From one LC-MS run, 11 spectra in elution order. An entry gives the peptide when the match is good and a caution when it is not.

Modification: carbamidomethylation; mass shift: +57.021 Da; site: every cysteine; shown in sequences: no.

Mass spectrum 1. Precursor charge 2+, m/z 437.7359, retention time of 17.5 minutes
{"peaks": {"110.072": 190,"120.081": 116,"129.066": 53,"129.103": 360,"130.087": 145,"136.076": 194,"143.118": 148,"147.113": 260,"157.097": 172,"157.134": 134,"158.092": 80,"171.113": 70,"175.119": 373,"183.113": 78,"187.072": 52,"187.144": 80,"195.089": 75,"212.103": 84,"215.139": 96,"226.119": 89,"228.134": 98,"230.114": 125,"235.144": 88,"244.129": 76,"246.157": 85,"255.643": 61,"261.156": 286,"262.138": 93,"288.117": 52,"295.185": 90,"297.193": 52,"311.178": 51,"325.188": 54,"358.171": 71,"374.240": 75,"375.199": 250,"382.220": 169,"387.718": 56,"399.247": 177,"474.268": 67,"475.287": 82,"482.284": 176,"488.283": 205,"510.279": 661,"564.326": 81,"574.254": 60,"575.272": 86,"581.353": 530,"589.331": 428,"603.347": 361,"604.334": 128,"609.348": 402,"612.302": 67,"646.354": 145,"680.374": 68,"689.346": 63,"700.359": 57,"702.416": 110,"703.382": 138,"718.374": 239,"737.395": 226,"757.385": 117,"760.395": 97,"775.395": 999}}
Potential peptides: {"VGETLAER": "confident"}
Termini: one end was not made by the enzyme
Stretches of unproven order: A6-E7
Annotated peaks: 775.395 y7 | 589.331 y5 | 175.119 y1 | 129.103 a2 | 375.199 y3 | 718.374 y6 | 488.283 y4 | 157.097 b2 | 757.385 y7-H2O | 158.092 y1-NH3 | 358.171 y3-NH3 | 700.359 b7 | 288.117 internal GET

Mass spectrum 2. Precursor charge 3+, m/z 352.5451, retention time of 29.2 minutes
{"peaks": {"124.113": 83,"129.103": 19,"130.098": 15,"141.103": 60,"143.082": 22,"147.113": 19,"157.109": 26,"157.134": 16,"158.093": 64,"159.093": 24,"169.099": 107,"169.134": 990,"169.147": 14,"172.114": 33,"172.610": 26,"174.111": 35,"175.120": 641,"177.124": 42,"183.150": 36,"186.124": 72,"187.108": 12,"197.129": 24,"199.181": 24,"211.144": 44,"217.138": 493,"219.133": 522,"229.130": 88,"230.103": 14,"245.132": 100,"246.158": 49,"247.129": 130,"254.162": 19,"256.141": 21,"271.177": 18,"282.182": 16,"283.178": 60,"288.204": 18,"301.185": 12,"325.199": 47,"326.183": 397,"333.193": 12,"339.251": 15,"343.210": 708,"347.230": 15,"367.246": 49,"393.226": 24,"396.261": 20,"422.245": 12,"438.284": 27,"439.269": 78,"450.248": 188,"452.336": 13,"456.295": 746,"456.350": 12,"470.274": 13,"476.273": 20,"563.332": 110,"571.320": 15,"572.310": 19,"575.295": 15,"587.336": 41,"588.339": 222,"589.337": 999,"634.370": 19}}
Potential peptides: not identified

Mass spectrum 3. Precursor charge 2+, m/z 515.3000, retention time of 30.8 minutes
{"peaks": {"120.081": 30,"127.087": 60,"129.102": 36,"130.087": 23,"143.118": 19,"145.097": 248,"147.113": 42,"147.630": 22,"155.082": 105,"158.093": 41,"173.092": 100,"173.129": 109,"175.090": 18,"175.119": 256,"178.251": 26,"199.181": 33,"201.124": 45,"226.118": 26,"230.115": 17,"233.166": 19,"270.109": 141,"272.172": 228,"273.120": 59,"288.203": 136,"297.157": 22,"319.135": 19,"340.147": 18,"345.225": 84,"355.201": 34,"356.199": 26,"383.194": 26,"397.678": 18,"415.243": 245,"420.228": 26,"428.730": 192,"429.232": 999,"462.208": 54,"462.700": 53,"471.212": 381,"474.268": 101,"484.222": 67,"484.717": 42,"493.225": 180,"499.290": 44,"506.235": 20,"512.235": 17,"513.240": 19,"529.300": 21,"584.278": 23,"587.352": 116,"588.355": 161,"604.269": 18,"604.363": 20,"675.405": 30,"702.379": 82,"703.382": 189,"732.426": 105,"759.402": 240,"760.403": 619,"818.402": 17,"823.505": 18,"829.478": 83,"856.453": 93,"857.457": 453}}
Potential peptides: {"SLPGAAVTSVK": "likely"}
Annotated peaks: 415.243 y9++ | 173.129 a2 | 732.426 y8 | 829.478 y9 | 201.124 b2 | 147.113 y1 | 129.102 y1-H2O | 355.201 b4 | 675.405 y7 | 130.087 y1-NH3 | 604.363 y6

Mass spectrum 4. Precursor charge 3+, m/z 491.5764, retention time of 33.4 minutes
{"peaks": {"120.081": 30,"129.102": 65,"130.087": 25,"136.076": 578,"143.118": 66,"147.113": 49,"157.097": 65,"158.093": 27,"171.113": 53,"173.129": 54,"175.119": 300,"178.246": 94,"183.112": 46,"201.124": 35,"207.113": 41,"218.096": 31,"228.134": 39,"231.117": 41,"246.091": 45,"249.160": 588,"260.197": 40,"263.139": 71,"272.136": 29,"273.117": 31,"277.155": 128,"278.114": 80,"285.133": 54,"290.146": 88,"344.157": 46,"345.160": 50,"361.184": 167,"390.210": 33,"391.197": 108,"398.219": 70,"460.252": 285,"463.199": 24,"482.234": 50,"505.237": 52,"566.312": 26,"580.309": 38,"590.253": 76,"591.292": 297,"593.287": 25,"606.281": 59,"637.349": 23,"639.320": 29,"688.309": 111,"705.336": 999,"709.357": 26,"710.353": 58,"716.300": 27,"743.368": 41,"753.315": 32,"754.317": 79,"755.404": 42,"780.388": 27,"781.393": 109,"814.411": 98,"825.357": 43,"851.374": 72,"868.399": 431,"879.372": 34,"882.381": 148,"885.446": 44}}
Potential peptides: {"FHLPAAETTN(+0.98)NTR": "likely", "FHLPAAETTNN(+0.98)TR": "unlikely"}
Annotated peaks, assuming the first: 175.119 y1 | 398.219 b3 | 606.281 y5 | 285.133 b2 | 505.237 y4 | 345.160 y6-H2O++ | 390.210 y3 | 120.081 immonium F | 158.093 y1-NH3 | 566.312 b5 | 637.349 b6

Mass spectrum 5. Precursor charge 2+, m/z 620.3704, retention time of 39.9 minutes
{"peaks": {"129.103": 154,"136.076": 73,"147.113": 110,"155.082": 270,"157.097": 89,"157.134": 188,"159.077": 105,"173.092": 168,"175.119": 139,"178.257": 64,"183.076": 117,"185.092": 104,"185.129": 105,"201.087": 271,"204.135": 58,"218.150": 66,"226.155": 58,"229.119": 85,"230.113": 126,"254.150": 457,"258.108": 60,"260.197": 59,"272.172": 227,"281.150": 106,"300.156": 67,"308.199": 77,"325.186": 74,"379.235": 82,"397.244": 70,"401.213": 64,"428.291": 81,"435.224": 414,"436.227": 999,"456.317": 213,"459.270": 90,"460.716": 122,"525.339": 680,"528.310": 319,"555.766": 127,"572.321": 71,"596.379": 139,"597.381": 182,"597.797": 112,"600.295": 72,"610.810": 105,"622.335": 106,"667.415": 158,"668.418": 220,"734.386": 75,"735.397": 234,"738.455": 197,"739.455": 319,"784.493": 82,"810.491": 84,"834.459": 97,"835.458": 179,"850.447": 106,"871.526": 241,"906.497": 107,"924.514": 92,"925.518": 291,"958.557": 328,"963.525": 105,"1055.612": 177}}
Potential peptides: {"AIPSSTVQPVLK": "confident"}
Termini: one end was not made by the enzyme
Stretches of unproven order: A1-I2, T6-Q8, P9-V10
Annotated peaks: 958.557 y9 | 528.310 y10++ | 871.526 y8 | 456.317 y4 | 157.134 a2 | 1055.612 y10 | 129.103 y1-H2O | 147.113 y1 | 185.129 b2 | 963.525 b10-NH3 | 784.493 y7 | 260.197 y2

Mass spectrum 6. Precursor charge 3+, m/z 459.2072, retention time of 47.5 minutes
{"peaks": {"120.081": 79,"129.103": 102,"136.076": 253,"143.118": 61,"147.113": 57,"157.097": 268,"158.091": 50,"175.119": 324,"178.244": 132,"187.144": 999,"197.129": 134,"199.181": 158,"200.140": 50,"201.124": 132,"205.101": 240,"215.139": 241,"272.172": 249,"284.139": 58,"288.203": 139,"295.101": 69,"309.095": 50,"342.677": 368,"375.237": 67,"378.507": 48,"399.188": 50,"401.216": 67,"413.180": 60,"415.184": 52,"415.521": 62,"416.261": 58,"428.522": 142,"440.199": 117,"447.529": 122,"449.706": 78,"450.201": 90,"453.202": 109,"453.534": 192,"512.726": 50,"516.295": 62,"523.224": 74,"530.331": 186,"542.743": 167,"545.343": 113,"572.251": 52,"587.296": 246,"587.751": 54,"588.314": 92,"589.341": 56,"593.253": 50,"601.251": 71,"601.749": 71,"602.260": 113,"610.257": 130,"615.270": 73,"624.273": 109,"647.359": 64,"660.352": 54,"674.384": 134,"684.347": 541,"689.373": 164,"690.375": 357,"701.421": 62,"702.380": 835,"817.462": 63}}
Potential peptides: {"GAYTGEVSGPMLR with a potassium ion in place of a proton (+37.956 Da); the site is not settled": "likely"}
Annotated peaks: 175.119 y1 | 136.076 immonium Y | 453.534 precursor-NH3+++ | 542.743 y10++ | 288.203 y2 | 440.199 y12+++ | 624.273 y11++ | 453.202 precursor-H2O+++ | 450.201 b5 | 615.270 y11-H2O++ | 516.295 y4 | 660.352 y6 | 158.091 y1-NH3

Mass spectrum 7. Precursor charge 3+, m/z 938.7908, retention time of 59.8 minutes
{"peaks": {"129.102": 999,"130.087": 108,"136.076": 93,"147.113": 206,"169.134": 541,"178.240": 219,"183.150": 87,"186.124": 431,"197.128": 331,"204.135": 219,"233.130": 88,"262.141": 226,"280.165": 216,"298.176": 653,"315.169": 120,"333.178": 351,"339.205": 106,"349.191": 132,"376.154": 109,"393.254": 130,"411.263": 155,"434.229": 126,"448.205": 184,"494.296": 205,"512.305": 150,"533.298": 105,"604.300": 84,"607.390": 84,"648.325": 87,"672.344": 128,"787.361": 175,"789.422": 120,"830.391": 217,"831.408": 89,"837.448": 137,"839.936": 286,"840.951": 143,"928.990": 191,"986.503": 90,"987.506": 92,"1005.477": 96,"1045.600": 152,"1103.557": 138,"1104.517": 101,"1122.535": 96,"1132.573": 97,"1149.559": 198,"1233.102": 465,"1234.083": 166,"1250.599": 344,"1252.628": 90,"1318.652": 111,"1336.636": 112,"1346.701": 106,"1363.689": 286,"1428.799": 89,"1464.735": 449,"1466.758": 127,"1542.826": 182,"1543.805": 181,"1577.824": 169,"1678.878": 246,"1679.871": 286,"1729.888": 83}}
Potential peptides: {"YGKPYDEATDTYQRPPLVADVTEGK picked at isotope +1": "probable"}
Taxon: Moorella thermoacetica
Stretches of unproven order: Y1-K3, P4-D10, T11-A19
Annotated peaks: 129.102 y1-H2O | 1233.102 y22++ | 186.124 y2-H2O | 333.178 y3 | 204.135 y2 | 147.113 y1 | 837.448 y15++ | 349.191 b3 | 434.229 y4 | 315.169 y3-H2O | 130.087 y1-NH3 | 533.298 y5 | 136.076 immonium Y | 648.325 y6

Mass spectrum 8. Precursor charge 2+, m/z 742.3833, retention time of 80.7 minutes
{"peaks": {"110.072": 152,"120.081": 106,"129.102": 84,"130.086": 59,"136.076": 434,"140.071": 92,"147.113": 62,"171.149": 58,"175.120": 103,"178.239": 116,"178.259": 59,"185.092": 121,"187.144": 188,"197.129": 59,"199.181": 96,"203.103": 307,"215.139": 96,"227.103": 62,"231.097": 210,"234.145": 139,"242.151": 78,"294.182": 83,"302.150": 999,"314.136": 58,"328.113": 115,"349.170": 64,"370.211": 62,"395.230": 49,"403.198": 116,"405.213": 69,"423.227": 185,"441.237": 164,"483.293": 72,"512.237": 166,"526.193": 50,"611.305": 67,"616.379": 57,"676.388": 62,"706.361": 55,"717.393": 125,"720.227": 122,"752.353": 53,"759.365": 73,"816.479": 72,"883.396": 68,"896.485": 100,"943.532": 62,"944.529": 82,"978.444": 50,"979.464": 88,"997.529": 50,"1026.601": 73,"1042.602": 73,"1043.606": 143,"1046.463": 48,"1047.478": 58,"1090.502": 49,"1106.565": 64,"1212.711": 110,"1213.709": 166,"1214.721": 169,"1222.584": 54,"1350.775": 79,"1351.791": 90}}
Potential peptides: {"ITYPEIYAMQVR": "possible"}
Annotated peaks: 136.076 immonium Y | 187.144 a2 | 717.393 b6 | 175.120 y1 | 215.139 b2 | 1106.565 y9 | 197.129 b2-H2O

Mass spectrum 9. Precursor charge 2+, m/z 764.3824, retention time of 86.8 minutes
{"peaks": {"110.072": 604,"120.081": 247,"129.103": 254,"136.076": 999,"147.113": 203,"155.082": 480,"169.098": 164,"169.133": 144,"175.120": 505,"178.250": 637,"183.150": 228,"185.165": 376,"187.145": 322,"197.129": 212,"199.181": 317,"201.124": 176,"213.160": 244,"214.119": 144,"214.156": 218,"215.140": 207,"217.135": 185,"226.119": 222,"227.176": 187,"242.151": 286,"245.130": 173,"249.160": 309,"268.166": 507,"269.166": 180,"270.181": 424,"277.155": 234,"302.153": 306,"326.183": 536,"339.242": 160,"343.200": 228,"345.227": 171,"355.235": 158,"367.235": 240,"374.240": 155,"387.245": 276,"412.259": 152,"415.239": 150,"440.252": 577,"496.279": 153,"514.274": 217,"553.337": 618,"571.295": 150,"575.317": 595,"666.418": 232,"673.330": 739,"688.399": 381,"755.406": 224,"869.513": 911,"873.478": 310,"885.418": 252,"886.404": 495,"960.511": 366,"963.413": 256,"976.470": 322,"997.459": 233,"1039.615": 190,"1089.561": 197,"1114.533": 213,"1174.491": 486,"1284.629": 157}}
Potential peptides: {"FPGLVEPDPSYHGL": "likely"}
Annotated peaks: 136.076 immonium Y | 673.330 y6 | 110.072 immonium H | 326.183 y3 | 268.166 internal PGL | 270.181 internal GLV | 302.153 b3 | 387.245 a4 | 885.418 y8 | 120.081 immonium F | 367.235 internal PGLV | 217.135 a2 | 245.130 b2 | 496.279 internal PGLVE | 415.239 b4

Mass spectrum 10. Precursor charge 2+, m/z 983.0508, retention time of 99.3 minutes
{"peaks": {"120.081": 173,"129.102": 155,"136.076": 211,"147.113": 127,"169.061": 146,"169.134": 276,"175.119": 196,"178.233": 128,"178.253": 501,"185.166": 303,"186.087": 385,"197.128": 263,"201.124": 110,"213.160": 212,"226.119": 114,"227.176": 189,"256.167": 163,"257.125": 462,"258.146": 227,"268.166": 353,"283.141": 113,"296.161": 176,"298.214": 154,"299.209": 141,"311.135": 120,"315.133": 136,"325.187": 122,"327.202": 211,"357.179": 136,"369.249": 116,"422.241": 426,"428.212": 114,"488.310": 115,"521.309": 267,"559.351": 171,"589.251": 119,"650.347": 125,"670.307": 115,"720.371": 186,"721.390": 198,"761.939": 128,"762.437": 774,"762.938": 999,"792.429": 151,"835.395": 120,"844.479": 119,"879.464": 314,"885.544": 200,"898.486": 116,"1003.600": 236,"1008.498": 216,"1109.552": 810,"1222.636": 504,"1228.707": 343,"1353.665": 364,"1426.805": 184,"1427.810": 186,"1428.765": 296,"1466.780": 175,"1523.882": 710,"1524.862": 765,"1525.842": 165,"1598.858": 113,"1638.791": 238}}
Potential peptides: {"GIPVAVDGEK(+42.01)LDAVALVEK": "possible"}
Annotated peaks: 268.166 b3 | 1428.765 y13 | 258.146 y2-H2O | 559.351 y5 | 129.102 y1-H2O | 147.113 y1 | 844.479 y8 | 488.310 y4 | 1598.858 y15

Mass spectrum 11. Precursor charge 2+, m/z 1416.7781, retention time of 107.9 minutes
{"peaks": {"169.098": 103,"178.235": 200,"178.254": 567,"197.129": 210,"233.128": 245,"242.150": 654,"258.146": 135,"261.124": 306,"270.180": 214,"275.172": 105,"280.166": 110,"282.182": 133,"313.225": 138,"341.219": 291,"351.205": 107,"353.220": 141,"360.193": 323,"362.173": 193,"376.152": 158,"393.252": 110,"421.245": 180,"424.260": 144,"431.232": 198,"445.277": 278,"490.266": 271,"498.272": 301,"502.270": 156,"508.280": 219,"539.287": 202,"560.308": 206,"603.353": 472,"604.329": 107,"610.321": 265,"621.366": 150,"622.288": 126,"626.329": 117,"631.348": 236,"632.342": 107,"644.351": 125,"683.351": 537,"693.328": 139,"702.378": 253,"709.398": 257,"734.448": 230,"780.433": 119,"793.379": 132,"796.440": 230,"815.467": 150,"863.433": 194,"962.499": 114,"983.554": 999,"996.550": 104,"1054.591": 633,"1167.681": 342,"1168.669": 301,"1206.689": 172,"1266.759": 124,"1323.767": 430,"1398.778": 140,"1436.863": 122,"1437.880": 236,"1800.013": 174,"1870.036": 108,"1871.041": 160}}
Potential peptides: {"AAVVFDPYVATNFLGVIAPALAADAVQK picked at isotope +1": "probable", "AAVVFDPYVATN(+0.98)FLGVIAPALAADAVQK": "unlikely"}
Stretches of unproven order: A1-V3, F5-Y8, A10-F13, P19-A20, A25-V26, Q27-K28
Annotated peaks, assuming the first: 983.554 y10 | 242.150 b3 | 1054.591 y11 | 1323.767 y14 | 1167.681 y12 | 360.193 internal PYV | 341.219 b4 | 445.277 y4 | 702.378 y7 | 631.348 y6 | 270.180 internal AVV | 560.308 y5 | 539.287 internal PALAAD | 431.232 internal PYVA | 863.433 b8 | 362.173 internal VFD | 1871.041 y19 M+1 | 376.152 internal DPY | 815.467 y8 | 424.260 internal PALAA | 353.220 internal IAPA | 313.225 a4 | 258.146 y2-NH3 | 282.182 internal IAP | 1266.759 y13 | 1436.863 y15 | 962.499 b9 | 1870.036 y19 | 275.172 y2

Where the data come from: The sample analysed here came from Moorella thermoacetica ATCC 39073. Conditions of this sample: strain: ATCC 39073. Protease used: trypsin. Fragmentation by HCD; spectra measured on Orbitrap Fusion Lumos.